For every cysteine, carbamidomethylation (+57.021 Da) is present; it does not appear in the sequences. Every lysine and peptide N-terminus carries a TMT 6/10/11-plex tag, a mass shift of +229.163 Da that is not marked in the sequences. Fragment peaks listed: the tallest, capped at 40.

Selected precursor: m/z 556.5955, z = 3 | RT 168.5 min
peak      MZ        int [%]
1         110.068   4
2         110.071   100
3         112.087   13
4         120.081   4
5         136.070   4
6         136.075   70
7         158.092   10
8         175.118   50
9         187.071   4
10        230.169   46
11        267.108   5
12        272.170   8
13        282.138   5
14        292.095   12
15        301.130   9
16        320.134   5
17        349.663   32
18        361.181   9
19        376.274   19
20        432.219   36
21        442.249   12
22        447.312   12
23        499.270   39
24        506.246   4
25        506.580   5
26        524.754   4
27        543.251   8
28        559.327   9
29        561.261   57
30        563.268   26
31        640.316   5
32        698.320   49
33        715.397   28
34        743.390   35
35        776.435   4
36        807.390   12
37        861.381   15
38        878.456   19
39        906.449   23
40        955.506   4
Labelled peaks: y1 +R at 175.118; y3 +GE at 361.181; y4 +A at 432.219; y5 +E at 561.261; y6 +H at 698.320; y6++ at 349.663; y7 +Y at 861.381; b2 +M(+15.99)E at 506.246; b3 +G at 563.268; b5 +PF at 807.390; y1-NH3 at 158.092; y5-H2O at 543.251; b2-CH4SO at 442.249; b3-CH4SO at 499.270; b5-CH4SO at 743.390; b6-CH4SO at 906.449; internal EG at 187.071; internal HE at 267.108; internal YH at 301.130; immonium H at 110.071; immonium R-NH3 at 112.087; immonium F at 120.081; immonium Y at 136.075; cleaved tag at 230.169
Assignment: M(+15.99)EGPFYHEAGER [99%]
Chemical formula: C70[13C]4H107N18[15N]O23S | Monoisotopic mass: 1666.7612 Da | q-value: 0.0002 | Source protein: Uncharacterized protein (CHLRE_01g034500v5, A0A2K3E742) | Location: 1013-1024 | Neutral mass: 1666.765 Da | Residues the ladder does not order: M1-E2, P4-F5, G10-E11

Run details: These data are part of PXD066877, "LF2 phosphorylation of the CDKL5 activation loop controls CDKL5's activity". Organism of origin: Chlamydomonas reinhardtii. Sample details: method: TMT 6-plex, Q Exactive Plus. Proteins were digested with trypsin. Peptides were fragmented with HCD.